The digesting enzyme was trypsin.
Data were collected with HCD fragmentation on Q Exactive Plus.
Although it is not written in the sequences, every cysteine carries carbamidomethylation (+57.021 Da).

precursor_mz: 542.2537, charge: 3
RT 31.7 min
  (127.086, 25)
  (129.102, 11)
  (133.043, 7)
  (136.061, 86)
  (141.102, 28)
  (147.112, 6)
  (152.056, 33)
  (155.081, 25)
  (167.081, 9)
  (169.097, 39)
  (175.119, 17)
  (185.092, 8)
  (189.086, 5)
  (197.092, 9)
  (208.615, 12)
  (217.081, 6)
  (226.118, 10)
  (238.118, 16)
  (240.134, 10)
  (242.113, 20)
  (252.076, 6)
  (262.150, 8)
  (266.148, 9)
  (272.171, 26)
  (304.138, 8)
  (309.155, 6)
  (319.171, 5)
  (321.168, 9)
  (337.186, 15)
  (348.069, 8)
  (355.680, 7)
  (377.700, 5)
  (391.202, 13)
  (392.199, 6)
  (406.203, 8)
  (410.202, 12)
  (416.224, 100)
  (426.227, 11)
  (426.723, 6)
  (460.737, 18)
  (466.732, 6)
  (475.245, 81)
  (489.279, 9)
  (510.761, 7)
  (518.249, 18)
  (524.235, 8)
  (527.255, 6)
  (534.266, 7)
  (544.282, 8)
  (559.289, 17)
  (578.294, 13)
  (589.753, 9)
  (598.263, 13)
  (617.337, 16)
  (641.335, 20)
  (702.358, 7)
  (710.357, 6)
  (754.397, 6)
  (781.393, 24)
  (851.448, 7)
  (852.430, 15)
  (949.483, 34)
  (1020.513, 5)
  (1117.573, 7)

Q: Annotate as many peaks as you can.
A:
ion	m/z
y1 +R	175.119
y2 +S	262.150
y3 +G	319.171
y4 +P	416.224
y4^2+	208.615
y5 +Q	544.282
y6 +P	641.335
y6^2+	321.168
y10^2+	524.235
b2 +GP	155.081
b3 +S	242.113
b5 +PA	410.202
b7 +PA	578.294
y5-NH3	527.255
y7-H3PO4	710.357
y7-H3PO4^2+	355.680
y8-H3PO4	781.393
y8-H3PO4^2+	391.202
y9-H3PO4	852.430
y9-H3PO4^2+	426.723
y10-H3PO4	949.483
y10-H3PO4^2+	475.245
y11-H3PO4	1020.513
y11-H3PO4^2+	510.761
y12-H3PO4	1117.573
y12-H3PO4^2+	559.289
a2	127.086
int PA-CO	141.102
int PS-H2O	167.081
int PA	169.097
int PS	185.092
int PQ	226.118
int APA	240.134
int PAP	266.148
int PAPA	337.186

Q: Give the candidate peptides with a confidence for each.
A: GPSPAPAPAAS[Phospho]PQPGSR
Reliability: confident

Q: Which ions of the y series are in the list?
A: y1, y2, y3, y4, y5, y6 and y10.

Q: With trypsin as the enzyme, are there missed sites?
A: No, none.

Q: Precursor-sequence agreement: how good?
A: Theoretical m/z = 542.2542, thus error = -0.8 ppm.